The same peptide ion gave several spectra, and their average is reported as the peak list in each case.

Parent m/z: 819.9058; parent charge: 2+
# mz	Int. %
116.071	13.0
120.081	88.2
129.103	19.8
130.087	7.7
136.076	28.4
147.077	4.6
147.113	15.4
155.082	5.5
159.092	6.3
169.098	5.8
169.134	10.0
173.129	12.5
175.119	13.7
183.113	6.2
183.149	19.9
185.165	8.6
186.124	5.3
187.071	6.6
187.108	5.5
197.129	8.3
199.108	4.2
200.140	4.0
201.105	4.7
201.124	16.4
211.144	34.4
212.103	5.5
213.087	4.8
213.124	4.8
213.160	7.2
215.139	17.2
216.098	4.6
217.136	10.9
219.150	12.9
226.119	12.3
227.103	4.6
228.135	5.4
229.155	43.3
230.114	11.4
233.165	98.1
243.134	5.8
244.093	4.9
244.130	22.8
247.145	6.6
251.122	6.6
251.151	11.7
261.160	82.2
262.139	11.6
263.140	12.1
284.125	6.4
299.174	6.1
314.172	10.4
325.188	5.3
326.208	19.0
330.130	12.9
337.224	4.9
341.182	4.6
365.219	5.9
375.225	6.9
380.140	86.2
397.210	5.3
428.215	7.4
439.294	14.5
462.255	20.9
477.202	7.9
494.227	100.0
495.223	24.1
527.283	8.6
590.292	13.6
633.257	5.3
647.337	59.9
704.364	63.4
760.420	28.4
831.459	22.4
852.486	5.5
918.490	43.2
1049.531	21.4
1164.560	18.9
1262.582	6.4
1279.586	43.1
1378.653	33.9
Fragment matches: 120.081 is immonium F | 129.103 is y1-H2O | 130.087 is y1-NH3 | 147.113 is y1 | 173.129 is int(SL-CO) | 183.113 is int(SL-H2O) | 201.124 is int(SL) | 216.098 is int(QS) | 219.150 is int(FV-CO) | 233.165 is a2 | 244.130 is y2-H2O | 247.145 is int(FV) | 261.160 is b2 | 262.139 is y2 | 299.174 is int(IGQ) | 330.130 is int(VDD) | 375.225 is y3 | 462.255 is y4 | 477.202 is int(FVDD) | 647.337 is y6 | 760.420 is y7 | 831.459 is y8 | 918.490 is y9 | 1164.560 is y11 | 1279.586 is y12 | 1378.653 is y13
Top hit: LFVDDMSAIGQSLDK (99%)
Mods: none; Elemental formula: C71H115N17O25S; Theoretical neutral mass: 1637.7971 Da; Share of listed intensity explained: 48%; Bonds covered: 11 of 14; Residues whose order the peaks leave open: L1-F2, D5-M6, G10-Q11

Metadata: Derived from Escherichia coli. The experiment used HCD for fragmentation.